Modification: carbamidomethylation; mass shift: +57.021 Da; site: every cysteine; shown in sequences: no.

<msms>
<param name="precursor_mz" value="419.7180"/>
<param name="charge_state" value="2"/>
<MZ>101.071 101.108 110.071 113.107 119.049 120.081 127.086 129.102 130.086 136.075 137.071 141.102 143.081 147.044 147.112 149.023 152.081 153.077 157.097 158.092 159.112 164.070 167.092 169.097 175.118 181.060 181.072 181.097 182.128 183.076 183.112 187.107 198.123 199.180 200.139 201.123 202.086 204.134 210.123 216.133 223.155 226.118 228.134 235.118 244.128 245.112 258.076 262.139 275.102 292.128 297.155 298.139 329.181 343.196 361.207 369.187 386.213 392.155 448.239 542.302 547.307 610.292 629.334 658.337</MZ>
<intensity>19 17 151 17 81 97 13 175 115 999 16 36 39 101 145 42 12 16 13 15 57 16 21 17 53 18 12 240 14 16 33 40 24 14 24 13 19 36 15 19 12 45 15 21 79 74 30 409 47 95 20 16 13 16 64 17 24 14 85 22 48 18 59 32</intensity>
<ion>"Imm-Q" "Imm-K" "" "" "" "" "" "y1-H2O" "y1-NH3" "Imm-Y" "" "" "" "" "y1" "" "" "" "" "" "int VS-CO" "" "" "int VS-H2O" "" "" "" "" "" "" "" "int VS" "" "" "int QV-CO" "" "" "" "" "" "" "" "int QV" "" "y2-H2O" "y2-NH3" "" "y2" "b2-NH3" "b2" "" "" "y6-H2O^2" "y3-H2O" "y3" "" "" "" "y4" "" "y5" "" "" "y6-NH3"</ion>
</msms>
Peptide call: YQVSVN(deam)K
Chance of being right: 99%
Modified residues: deamidation on N6; Elemental formula: C37H59N9O13; Theoretical neutral mass: 837.4232 Da; Intensity explained: 63%; Bonds covered: 5 of 6; Observed mass: 837.421 Da

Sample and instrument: Source species: Rattus norvegicus. Digest: trypsin.